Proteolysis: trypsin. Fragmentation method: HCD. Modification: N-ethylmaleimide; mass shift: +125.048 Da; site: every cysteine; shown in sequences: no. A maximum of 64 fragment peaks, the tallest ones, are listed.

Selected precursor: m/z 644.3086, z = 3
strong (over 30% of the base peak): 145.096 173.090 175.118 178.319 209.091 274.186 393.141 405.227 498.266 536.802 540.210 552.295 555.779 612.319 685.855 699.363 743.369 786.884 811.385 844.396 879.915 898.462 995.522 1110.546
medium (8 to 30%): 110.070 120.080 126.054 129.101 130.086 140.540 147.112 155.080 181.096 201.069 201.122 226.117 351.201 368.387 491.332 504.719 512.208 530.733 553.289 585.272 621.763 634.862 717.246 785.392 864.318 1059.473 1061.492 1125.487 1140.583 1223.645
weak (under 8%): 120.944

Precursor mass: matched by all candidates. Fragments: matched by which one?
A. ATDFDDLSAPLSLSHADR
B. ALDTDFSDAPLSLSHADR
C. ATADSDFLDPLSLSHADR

Option C. Matched b and y ions by option: 9 for A, 7 for B and 17 for C.

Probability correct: 99%
Peak labels:
110.070 → imm(H)
120.080 → imm(F)
145.096 → a2+
155.080 → b2-H2O+
173.090 → b2+
175.118 → y1+
181.096 → y3++
201.122 → internal-LS
226.117 → b3-H2O+
498.266 → y9++
555.779 → y10++
585.272 → y5+
612.319 → y11++
685.855 → y12++
743.369 → y13++
785.392 → y7+
786.884 → y14++
844.396 → y15++
879.915 → y16++
898.462 → y8+
995.522 → y9+
1110.546 → y10+
1223.645 → y11+